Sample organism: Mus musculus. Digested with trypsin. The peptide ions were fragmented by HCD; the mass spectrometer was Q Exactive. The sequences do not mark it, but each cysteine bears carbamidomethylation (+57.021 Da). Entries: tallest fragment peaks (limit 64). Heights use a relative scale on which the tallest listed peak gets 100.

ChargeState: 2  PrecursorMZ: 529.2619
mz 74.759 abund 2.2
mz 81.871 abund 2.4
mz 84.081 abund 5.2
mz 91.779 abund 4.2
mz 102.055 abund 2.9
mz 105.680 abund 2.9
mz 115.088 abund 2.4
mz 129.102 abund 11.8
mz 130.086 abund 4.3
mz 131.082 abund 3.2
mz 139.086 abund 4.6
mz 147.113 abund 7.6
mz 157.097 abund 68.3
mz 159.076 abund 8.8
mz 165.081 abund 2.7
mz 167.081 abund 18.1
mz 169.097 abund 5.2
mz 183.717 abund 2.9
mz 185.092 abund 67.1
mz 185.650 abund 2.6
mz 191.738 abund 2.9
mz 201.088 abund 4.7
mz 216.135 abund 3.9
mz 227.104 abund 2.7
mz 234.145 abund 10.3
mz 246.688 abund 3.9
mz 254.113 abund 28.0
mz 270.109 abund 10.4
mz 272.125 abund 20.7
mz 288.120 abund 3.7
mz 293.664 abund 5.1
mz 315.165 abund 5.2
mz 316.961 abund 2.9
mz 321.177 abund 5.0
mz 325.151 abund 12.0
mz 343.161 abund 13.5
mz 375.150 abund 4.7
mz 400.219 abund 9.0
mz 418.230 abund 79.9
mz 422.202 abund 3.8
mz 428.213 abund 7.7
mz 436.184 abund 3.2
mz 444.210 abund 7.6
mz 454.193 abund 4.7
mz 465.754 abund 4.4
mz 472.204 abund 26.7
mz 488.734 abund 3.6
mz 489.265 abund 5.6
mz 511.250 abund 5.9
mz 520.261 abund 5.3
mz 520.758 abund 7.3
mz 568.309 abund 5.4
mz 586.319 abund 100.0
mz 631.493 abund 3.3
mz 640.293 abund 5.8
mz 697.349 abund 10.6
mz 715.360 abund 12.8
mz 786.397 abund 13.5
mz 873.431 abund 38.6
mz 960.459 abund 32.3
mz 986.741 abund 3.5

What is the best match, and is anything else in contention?
PSSAEPAPSSK
Conf.: 99%

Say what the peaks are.
imm. K-NH3 = 84.081; imm. E = 102.055; y1-H2O = 129.102; y1-NH3 = 130.086; internal-SA-CO = 131.082; y1 = 147.113; a2 = 157.097; internal-SA = 159.076; b2-H2O = 167.081; internal-PA = 169.097; b2 = 185.092; internal-AE = 201.088; y2-H2O = 216.135; internal-EP = 227.104; y2 = 234.145; b3-H2O = 254.113; internal-SAE-H2O = 270.109; b3 = 272.125; internal-SAE = 288.120; y6++ = 293.664; a4 = 315.165; y3 = 321.177; b4-H2O = 325.151; b4 = 343.161; internal-SSAE = 375.150; y4-H2O = 400.219; y4 = 418.230; y9-H2O++ = 428.213; a5 = 444.210; b5-H2O = 454.193; b5 = 472.204; y5 = 489.265; precursor-H2O++ = 520.261; y6-H2O = 568.309; y6 = 586.319; b7 = 640.293; y7-H2O = 697.349; y7 = 715.360; y8 = 786.397; y9 = 873.431; y10 = 960.459

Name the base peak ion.
m/z: 586.319 | Ion: y6 | Description: the last 6 residues (PAPSSK), charge 1+

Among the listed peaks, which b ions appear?
b2, b3, b4, b5 and b7.